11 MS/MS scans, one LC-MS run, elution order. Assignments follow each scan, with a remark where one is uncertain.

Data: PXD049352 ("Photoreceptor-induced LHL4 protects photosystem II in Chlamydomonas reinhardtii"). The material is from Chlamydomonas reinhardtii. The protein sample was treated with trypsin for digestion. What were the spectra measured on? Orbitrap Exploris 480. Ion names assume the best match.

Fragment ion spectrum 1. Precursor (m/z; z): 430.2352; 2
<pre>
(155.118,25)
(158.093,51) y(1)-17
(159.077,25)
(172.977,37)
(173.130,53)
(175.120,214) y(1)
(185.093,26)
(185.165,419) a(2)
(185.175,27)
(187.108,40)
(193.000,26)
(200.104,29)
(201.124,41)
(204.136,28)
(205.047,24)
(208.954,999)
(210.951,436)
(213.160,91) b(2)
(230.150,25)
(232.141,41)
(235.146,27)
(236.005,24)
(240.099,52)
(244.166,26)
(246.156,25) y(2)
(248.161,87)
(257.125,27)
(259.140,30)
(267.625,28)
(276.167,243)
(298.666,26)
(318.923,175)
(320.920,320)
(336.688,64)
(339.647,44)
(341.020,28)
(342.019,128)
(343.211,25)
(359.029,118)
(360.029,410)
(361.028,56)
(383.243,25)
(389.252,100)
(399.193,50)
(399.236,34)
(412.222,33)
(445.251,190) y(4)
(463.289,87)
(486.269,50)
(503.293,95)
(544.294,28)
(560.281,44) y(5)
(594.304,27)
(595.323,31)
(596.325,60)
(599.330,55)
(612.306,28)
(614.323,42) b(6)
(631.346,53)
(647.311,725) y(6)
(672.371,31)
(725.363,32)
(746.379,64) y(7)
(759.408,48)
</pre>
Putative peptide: LVSDAQAR
Estimated confidence: 0.99
Calculated mass: 858.4559 Da | Bond coverage: 6 of 7 | Source protein: HMA domain-containing protein (CHLRE_10g422201v5, A0A2K3D994) | Residues: 516-523 | Observed mass: 858.456 Da

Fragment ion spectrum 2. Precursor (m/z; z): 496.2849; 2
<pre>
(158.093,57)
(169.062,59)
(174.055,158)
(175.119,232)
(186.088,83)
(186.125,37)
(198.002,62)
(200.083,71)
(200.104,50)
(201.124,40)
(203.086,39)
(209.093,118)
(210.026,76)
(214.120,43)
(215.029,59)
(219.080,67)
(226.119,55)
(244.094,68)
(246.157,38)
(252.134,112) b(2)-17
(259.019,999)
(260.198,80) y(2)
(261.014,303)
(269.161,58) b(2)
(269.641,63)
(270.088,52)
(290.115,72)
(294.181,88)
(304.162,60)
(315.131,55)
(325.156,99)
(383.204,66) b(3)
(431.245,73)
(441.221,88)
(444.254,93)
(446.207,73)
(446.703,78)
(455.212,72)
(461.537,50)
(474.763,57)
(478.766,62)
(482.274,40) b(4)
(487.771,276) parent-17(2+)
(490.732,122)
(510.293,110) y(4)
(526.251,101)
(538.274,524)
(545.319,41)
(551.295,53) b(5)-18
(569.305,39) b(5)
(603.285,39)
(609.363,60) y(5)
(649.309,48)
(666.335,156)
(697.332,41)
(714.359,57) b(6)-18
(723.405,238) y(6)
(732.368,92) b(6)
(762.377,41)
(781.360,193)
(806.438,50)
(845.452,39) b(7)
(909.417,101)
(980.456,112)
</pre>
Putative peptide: [Delta:H(2)C(2)]-NKNVSYLK
Estimated confidence: 0.85
Close rivals: none of these [0.15]
Calculated mass: 990.5498 Da | Bond coverage: 6 of 7 | Source protein: Cytochrome f (petA, P23577) | Residues: 169-176 | Observed mass: 990.555 Da

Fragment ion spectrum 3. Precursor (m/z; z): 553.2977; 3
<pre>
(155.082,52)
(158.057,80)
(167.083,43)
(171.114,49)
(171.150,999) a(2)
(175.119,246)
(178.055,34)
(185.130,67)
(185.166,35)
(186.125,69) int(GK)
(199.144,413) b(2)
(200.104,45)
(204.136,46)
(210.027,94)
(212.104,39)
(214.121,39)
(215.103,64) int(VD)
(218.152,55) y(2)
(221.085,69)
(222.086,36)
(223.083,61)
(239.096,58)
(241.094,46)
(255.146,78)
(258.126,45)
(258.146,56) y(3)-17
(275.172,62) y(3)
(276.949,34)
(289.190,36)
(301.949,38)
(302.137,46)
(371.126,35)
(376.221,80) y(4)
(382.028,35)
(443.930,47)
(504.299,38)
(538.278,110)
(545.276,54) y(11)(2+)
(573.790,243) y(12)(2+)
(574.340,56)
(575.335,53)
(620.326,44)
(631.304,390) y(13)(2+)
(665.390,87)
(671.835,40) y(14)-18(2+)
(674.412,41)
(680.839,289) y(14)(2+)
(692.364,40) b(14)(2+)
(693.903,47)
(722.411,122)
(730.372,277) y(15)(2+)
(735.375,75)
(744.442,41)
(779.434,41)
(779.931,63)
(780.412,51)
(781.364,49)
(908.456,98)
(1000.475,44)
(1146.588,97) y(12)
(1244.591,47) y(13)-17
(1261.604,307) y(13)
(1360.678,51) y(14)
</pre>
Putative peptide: VVVVDGD[Dehydrated]TDGKSKTGAK
Estimated confidence: 0.25
Close rivals: VVVVDGDTD[Dehydrated]GKSKTGAK [0.25]; VVVVDGDT[Dehydrated]DGKSKTGAK [0.15]; VVVVDGDTDGKS[Dehydrated]KTGAK [0.15]; none of these [0.20]
Same sequence; the site is what is uncertain.
Source protein: Uncharacterized protein (CHLRE_02g081250v5, A0A2K3E0L8) | Residues: 162-178 | Observed mass: 1656.871 Da

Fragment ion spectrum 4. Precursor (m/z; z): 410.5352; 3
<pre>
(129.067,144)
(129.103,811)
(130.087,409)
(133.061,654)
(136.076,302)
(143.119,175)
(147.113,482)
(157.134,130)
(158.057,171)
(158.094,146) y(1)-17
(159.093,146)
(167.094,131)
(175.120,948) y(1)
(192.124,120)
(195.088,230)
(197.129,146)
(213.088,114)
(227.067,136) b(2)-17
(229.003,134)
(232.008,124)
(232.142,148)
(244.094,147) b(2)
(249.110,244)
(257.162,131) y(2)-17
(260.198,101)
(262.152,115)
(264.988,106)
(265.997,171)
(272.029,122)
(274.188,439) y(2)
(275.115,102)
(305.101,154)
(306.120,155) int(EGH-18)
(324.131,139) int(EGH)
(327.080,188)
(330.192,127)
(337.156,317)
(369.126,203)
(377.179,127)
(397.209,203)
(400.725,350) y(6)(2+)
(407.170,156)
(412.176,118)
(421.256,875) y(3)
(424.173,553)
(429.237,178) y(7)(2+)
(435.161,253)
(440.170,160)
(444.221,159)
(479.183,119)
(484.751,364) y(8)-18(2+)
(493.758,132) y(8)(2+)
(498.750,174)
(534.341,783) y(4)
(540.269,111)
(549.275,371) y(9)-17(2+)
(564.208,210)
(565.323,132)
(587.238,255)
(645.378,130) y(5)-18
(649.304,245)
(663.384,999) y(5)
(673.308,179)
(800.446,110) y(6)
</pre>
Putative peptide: DQEGHELFVR
Estimated confidence: 0.75
Close rivals: none of these [0.25]
Observed mass: 1228.584 Da

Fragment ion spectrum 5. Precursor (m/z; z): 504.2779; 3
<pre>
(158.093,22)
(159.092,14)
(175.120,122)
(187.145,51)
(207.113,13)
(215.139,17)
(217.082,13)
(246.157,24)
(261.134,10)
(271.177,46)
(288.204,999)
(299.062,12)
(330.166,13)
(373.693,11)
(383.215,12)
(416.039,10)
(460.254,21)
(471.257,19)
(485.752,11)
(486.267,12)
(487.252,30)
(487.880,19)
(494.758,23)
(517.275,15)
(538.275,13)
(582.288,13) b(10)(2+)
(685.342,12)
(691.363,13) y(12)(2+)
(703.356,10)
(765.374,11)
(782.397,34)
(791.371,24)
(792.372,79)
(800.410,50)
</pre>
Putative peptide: KSFSMELSRPVTK picked at isotope +1
Estimated confidence: 0.45
Close rivals: none of these [0.55]
Observed mass: 1509.812 Da (M+1 peak)

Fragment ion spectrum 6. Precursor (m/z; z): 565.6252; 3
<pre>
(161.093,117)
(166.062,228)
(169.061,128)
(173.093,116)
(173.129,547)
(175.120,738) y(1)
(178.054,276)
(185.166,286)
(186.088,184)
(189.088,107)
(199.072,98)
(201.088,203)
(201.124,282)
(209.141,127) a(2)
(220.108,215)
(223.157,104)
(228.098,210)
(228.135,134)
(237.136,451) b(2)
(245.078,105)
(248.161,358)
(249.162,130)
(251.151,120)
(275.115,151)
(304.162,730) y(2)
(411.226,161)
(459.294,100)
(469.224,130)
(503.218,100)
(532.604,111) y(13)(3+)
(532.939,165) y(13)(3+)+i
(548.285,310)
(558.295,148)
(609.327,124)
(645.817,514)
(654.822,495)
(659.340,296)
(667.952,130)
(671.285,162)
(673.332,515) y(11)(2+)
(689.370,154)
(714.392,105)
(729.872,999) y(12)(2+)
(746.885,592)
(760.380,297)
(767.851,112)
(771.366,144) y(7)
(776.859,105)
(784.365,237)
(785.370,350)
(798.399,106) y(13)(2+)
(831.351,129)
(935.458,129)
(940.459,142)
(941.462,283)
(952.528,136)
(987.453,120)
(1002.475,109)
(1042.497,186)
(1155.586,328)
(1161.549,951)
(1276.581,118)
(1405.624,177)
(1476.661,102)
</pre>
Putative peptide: VHLSLW[Dioxidation]RPSPADER
Estimated confidence: 0.35
Close rivals: none of these [0.65]
Observed mass: 1693.854 Da

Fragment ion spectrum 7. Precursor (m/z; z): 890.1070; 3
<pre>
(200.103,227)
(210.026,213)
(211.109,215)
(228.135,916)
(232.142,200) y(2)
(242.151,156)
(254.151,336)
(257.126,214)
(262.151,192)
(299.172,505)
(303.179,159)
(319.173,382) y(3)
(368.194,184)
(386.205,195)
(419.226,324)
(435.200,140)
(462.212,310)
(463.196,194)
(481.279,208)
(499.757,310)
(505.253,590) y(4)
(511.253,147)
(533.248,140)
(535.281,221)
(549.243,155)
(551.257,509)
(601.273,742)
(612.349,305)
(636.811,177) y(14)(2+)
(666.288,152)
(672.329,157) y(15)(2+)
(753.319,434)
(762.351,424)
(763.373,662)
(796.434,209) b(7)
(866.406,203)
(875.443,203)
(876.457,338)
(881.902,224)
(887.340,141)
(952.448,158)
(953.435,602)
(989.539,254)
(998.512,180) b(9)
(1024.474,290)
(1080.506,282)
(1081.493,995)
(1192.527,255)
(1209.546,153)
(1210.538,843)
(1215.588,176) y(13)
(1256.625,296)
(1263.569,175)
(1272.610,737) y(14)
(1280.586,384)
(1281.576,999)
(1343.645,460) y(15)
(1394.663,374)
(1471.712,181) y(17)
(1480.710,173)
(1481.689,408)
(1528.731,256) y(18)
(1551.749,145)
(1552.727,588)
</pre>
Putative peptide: AVLQQQQMAAAGGAAGKAAGGGTGE[Dehydrated]WSGR
Estimated confidence: 0.25
Close rivals: AVLQQQQMAAAGGAAGKAAGGGT[Dehydrated]GEWSGR [0.10]; none of these [0.65]
Same sequence; the site is what is uncertain.
Observed mass: 2667.299 Da

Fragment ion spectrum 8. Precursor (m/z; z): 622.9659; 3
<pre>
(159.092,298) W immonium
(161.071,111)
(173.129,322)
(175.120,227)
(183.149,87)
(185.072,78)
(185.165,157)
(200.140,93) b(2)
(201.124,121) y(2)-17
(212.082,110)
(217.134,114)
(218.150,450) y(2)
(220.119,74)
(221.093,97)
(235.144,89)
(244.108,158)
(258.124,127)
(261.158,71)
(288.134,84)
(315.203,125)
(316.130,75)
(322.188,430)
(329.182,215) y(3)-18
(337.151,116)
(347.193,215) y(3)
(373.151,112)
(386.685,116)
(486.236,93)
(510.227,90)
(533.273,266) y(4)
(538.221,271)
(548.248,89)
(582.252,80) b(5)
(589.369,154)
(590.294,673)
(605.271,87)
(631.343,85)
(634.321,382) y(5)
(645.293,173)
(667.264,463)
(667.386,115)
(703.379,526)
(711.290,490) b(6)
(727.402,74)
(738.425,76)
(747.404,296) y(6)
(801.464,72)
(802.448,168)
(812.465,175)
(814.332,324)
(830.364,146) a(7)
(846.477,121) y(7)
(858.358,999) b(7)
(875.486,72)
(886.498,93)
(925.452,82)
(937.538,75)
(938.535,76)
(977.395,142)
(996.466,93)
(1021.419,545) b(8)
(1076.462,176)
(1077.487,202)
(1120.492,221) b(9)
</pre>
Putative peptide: KAQTEEFYVITWEAK + an aluminium ion in place of three protons (+23.958 Da) (site open)
Estimated confidence: 0.90
Source protein: Photosystem I reaction center subunit II, chloroplastic (psaD, Q39615) | Residues: 77-91 | Observed mass: 1865.876 Da

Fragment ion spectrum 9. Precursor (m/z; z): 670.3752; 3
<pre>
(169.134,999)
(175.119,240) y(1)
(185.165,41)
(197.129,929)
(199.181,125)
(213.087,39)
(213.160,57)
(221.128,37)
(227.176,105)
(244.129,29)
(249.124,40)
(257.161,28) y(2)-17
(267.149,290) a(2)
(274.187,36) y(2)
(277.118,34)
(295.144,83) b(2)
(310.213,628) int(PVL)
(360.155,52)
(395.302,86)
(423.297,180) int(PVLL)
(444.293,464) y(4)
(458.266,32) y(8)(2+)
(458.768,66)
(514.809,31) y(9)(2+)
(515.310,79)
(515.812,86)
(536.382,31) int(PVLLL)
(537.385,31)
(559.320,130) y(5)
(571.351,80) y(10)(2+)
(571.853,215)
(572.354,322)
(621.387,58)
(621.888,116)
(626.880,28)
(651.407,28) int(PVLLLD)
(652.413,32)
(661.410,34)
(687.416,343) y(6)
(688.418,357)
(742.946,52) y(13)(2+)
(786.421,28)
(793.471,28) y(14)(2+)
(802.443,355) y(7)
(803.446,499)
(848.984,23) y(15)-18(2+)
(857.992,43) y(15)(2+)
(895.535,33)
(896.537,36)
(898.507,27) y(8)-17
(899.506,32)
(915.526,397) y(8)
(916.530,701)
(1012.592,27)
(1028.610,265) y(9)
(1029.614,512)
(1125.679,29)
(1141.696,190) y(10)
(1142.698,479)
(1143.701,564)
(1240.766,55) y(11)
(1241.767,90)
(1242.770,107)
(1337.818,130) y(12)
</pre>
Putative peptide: FFETFPVLLLDKDGIVR
Estimated confidence: 0.99
Calculated mass: 2008.1033 Da | Bond coverage: 14 of 16 | Source protein: Photosystem II CP47 reaction center protein (psbB, P37255) | Residues: 362-378 | Observed mass: 2008.104 Da | Cleavage: one end was not made by the enzyme

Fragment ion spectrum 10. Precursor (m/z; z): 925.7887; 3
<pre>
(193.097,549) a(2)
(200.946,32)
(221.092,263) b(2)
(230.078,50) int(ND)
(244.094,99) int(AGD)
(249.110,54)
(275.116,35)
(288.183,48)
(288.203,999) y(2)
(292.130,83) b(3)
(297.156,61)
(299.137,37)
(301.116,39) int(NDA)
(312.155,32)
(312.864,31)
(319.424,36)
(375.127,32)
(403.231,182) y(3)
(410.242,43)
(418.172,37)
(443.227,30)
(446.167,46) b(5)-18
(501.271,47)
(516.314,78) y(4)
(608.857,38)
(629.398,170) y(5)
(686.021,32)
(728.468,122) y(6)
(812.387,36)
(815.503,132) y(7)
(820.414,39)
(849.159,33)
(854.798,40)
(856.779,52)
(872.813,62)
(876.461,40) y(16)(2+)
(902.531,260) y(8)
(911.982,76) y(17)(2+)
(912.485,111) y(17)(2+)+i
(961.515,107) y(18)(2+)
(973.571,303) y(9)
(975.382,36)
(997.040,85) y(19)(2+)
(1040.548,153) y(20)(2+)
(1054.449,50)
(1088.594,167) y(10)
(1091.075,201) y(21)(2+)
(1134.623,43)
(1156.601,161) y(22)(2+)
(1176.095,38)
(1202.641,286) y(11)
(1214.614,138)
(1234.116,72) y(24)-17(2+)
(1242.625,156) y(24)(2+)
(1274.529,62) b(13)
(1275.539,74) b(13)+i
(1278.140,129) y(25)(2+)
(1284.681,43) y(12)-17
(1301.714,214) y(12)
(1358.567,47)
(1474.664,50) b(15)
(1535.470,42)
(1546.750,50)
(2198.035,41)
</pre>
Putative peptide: GYAGDMTSAVALDTVVNDASSVLIDIR with a sodium ion in place of a proton (+21.982 Da) (unlocalised)
Estimated confidence: 0.90
Source protein: Rhodanese domain-containing protein (CHLRE_12g497300v5, A8JGM1) | Residues: 211-237 | Observed mass: 2774.344 Da

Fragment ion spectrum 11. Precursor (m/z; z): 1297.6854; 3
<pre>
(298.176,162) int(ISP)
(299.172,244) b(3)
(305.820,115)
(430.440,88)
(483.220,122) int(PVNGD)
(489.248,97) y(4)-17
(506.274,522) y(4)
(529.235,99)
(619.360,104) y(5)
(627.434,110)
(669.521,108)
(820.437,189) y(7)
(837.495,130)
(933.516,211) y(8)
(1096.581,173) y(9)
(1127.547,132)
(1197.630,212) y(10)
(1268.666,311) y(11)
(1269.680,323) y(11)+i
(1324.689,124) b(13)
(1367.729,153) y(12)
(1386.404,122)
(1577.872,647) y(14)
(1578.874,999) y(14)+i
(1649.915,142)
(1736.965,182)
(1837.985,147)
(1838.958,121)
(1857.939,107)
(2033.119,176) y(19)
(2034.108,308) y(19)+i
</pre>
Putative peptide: AQVISPVNGDPFVGMLETPVTSAPIVATYLSNLPAYR picked at isotope +3
Estimated confidence: 0.90
Calculated mass: 3887.0179 Da | Bond coverage: 12 of 36 | Source protein: Photosystem I reaction center subunit XI, chloroplastic (CHLRE_12g486300v5, A8IL32) | Residues: 40-76 | Observed mass: 3890.034 Da (M+3 peak)